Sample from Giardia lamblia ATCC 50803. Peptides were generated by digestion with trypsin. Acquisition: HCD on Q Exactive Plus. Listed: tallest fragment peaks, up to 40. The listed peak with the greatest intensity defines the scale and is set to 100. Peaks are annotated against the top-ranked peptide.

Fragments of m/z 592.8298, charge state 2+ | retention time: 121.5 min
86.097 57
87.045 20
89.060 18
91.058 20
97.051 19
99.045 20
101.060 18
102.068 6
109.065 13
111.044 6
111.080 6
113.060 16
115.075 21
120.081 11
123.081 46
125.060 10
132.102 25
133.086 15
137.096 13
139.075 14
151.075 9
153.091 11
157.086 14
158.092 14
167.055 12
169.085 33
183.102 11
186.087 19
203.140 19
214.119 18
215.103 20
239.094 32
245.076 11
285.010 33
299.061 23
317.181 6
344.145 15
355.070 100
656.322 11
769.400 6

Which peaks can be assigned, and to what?
| m/z | ion |
|---|---|
| 132.102 | y1 +L |
| 203.140 | y2 +A |
| 317.181 | y3 +N |
| 215.103 | b2 +VD |
| 344.145 | b3 +E |
| 656.322 | b6 +LQA |
| 769.400 | b7 +L |
| 86.097 | L/I immonium |

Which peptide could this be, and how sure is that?
VDELQALVNAL
Assignment confidence: 99%

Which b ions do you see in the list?
b2, b3, b6 and b7.